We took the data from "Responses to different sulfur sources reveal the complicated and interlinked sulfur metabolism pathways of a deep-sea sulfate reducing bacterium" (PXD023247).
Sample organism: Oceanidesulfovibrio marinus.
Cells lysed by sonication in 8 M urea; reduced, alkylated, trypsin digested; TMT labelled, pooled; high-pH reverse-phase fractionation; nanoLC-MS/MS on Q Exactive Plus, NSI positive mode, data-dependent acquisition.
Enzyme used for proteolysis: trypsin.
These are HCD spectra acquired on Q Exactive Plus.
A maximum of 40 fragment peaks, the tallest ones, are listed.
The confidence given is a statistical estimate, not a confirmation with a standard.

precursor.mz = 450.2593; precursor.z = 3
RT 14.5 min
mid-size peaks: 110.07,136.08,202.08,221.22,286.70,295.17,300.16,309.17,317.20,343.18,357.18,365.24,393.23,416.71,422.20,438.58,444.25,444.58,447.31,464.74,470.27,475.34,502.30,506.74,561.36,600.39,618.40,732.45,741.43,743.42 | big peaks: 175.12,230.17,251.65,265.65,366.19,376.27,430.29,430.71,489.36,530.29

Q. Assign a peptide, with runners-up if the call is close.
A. [+229.1629]-YHSNELK[+229.1629]
Confidence: near certain

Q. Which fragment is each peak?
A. 110.07: imm. H | 136.08: imm. Y | 202.08: int. SN | 230.17: tag ion | 265.65: b2++ | 300.16: b3-H2O++ | 309.17: b3++ | 357.18: b4-H2O++ | 365.24: a1 | 366.19: b4++ | 376.27: y1 | 393.23: b1 | 422.20: b5-NH3++ | 430.71: b5++ | 444.25: prec-H2O+++ | 444.58: prec-NH3+++ | 489.36: y2 | 502.30: a2 | 530.29: b2 | 600.39: y3-H2O | 618.40: y3 | 732.45: y4

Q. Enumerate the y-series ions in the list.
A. y1, y2, y3 and y4.

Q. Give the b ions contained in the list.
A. b1, b2, b3, b4 and b5.

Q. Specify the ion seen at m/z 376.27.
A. The ion at m/z 376.27 is y1, corresponding to the last residue (K), charge 1+.

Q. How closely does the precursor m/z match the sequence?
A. The m/z should be 450.2590 in theory, so the error is +0.6 ppm.